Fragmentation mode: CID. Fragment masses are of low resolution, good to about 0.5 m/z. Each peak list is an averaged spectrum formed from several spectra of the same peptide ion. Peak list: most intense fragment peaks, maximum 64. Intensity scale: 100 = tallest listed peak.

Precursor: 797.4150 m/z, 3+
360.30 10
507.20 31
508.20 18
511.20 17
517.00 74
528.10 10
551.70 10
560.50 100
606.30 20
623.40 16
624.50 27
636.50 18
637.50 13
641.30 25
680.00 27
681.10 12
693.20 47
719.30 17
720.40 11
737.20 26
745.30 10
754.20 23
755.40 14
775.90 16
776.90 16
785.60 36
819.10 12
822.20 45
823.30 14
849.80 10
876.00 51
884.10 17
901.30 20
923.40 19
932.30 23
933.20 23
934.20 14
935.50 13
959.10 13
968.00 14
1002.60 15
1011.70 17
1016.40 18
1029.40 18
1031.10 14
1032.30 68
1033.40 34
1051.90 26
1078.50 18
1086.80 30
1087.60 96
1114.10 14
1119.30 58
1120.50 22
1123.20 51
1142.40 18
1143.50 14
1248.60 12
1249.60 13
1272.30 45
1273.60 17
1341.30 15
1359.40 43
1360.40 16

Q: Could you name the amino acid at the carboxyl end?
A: The residue is lysine (K).

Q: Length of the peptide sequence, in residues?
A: The peptide is 23 residues long.

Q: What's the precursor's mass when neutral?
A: It is 2389.223 Da, since (m/z − 1.00728) × 3 gives that value.

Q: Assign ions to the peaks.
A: y4 = 360.30; y5 +M[+15.9949] = 507.20; y6 +V = 606.30; y7 +S = 693.20; y8 +E = 822.20; y9 +L = 935.50; y10 +P = 1032.30; y11 +S = 1119.30; y11++ = 560.50; y12 +E = 1248.60; y12++ = 624.50; y14++ +QL = 745.30; y15++ +M[+15.9949] = 819.10; y17++ +LL = 932.30; b6 = 528.10; b7 +L = 641.30; b8 +L = 754.20; b9 +M[+15.9949] = 901.30; b10 +Q = 1029.40; b11 +L = 1142.40; b12++ +E = 636.50; b13++ +S = 680.00; b16++ +PLE = 849.80; b20++ = 1051.90; b21++ +A = 1086.80; b8-NH3 = 737.20; b14-H2O++ = 719.30; b15-H2O++ = 775.90; y8 isotope = 823.30; y10 isotope = 1033.40; y11 isotope = 1120.50; b11 isotope = 1143.50

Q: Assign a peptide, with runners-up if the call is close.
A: IANASALLM[+15.9949]QLESPLESVM[+15.9949]AAAK (confidence 0.99)

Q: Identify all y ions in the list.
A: y4, y5, y6, y7, y8, y9, y10, y11, y12, y14, y15 and y17.

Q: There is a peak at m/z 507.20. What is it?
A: m/z 507.20 is identified as y5, representing the last 5 residues (MAAAK), charge 1+.